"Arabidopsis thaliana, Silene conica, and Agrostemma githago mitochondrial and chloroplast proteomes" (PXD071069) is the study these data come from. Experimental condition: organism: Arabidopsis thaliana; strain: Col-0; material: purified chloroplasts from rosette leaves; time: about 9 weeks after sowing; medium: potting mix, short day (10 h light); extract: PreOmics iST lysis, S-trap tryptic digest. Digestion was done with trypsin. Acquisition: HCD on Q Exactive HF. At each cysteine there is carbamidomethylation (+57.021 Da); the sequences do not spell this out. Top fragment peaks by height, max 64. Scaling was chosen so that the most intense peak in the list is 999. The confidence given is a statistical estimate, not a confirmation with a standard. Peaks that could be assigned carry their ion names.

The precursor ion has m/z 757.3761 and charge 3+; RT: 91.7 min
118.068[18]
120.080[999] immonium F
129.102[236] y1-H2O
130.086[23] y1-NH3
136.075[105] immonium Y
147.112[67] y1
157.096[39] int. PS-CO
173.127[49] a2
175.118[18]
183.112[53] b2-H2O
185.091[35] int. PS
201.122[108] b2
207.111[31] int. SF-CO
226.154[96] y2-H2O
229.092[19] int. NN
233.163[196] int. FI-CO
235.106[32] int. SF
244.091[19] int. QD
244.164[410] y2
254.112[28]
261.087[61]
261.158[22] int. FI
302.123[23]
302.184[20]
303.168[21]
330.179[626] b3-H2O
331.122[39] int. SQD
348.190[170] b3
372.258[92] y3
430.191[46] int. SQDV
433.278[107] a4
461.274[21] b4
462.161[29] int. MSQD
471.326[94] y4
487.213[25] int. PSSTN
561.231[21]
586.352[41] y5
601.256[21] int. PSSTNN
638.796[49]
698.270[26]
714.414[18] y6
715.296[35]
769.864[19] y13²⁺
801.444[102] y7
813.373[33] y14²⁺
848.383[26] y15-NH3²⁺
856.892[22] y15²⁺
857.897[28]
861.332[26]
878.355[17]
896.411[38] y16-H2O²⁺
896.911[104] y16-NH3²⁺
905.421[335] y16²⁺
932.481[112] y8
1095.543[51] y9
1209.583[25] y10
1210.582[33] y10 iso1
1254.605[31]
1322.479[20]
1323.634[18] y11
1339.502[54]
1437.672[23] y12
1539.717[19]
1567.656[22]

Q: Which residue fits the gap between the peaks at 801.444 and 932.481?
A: A gap of 131.037 fits methionine (M), residue mass 131.040.

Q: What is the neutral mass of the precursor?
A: Neutral mass: 2269.106 Da; formula: (m/z − 1.00728) × 3.

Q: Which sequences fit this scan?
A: LSFIPSSTNNNYMSQDVKPK [high, 99%]

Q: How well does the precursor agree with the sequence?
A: The calculated value is m/z 757.3756, and the resulting error is +0.7 ppm.

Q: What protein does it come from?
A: Probable phosphoribosylformylglycinamidine synthase, chloroplastic/mitochondrial (At1g74260, Q9M8D3, Arabidopsis thaliana), residues 1122 to 1141 (not unique: other genes encoding it, 4).

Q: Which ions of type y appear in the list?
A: y1, y2, y3, y4, y5, y6, y7, y8, y9, y10, y11, y12, y13, y14, y15 and y16.